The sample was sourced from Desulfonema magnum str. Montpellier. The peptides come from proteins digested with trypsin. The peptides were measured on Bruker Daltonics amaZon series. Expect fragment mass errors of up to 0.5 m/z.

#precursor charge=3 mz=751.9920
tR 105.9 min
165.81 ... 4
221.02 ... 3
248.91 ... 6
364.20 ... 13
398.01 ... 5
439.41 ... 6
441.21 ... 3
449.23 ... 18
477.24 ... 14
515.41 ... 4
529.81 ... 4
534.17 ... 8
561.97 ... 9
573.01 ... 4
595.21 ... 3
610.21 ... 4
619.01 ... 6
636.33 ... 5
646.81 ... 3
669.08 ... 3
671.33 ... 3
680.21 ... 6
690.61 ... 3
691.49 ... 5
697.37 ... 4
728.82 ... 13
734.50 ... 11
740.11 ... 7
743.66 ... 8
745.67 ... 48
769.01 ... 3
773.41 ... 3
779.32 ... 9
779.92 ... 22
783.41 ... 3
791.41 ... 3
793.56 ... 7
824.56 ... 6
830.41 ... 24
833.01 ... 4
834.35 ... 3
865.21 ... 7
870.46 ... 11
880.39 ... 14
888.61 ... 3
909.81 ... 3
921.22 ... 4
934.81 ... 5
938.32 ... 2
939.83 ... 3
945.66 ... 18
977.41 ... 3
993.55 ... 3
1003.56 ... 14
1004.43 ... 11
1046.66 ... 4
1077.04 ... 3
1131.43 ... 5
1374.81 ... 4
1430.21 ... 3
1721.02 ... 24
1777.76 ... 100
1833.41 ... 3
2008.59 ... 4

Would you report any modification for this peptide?
Yes, report cyclisation to pyroglutamate on the N-terminus and carbamidomethylation on C17.

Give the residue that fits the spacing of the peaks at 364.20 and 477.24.
The spacing of 113.04 matches leucine or isoleucine (L/I), whose residue mass is 113.08.

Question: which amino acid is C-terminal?
Lysine, written K.

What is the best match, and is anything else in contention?
1. (pyro)-QHDIGYTSVFIEGEKEC(cam)MK - 99%

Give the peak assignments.
1777.76 [y15], 745.67 [p-H2O+++], 1721.02 [y14], 945.66 [y16++], 449.23 [a4], 1003.56 [y17++], 880.39 [y15-H2O++], 477.24 [b4], 364.20 [b3], 728.82 [y12++], 561.97 [y9++], 779.32 [y13++], 534.17 [b5], 248.91 [b2], 680.21 [b6-NH3], 1131.43 [b10], 697.37 [b6], 221.02 [a2], 441.21 [y7++]

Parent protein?
FAD dependent oxidoreductase (dnm_029080, A0A975BKN5), residues 114 to 132.

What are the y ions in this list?
y7, y9, y12, y13, y14, y15, y16 and y17.

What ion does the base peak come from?
The ion at m/z 1777.76 is y15, corresponding to the last 15 residues (GYTSVFIEGEKECMK), charge 1+.